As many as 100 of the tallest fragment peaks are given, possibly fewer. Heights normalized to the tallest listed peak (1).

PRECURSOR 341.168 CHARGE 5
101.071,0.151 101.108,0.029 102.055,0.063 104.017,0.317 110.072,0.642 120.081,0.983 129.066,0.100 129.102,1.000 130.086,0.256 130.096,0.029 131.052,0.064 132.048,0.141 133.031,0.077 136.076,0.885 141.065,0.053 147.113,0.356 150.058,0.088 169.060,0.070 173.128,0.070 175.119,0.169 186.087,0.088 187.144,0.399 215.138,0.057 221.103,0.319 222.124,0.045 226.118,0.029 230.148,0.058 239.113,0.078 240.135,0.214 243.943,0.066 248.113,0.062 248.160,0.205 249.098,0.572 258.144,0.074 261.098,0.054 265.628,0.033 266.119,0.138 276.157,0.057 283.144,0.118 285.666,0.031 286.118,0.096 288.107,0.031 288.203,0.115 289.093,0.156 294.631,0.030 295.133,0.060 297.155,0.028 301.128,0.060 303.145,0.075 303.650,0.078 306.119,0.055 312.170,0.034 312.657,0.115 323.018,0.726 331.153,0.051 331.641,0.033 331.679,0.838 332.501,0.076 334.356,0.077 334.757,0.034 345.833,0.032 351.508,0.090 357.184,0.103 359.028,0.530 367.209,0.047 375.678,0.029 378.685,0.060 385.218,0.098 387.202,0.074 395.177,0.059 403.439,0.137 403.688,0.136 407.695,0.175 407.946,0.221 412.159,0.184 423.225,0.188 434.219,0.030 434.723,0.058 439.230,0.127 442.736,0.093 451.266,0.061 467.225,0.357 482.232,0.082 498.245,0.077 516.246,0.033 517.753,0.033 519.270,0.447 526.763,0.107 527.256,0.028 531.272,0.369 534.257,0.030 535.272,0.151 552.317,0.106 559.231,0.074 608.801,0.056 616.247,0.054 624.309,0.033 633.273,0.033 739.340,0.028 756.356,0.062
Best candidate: GQHYFGQKDQQHTK
Posterior probability: 99%
Mods: none
Explained intensity: 38%
Bonds covered: 8 of 13
Species: Homo sapiens
Neutral mass: 1700.804 Da
Annotated peaks:
| m/z | ion |
|---|---|
| 101.071 | imm. Q |
| 101.108 | imm. K |
| 110.072 | imm. H |
| 120.081 | imm. F |
| 129.102 | y1-H2O |
| 130.086 | y1-NH3 |
| 136.076 | imm. Y |
| 147.113 | y1 |
| 169.060 | b2-NH3 |
| 186.087 | b2 |
| 230.148 | y2-H2O |
| 248.160 | y2 |
| 306.119 | b3-NH3 |
| 312.170 | y5-H2O 2+ |
| 312.657 | y5-NH3 2+ |
| 357.184 | y9 3+ |
| 367.209 | y3-H2O |
| 378.685 | y6 2+ |
| 385.218 | y3 |
| 434.219 | y7-NH3 2+ |
| 442.736 | y7 2+ |
| 498.245 | y8-NH3 2+ |
| 526.763 | y9-NH3 2+ |
| 535.272 | y9 2+ |
| 608.801 | y10 2+ |
| 616.247 | b5-NH3 |
| 624.309 | y5-NH3 |
| 633.273 | b5 |
| 739.340 | y6-NH3 |
| 756.356 | y6 |

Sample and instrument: Taxonomy: Homo sapiens. Sample details: material: ejaculated spermatozoa. Cleavage enzyme: trypsin. MS2 fragmentation method: HCD.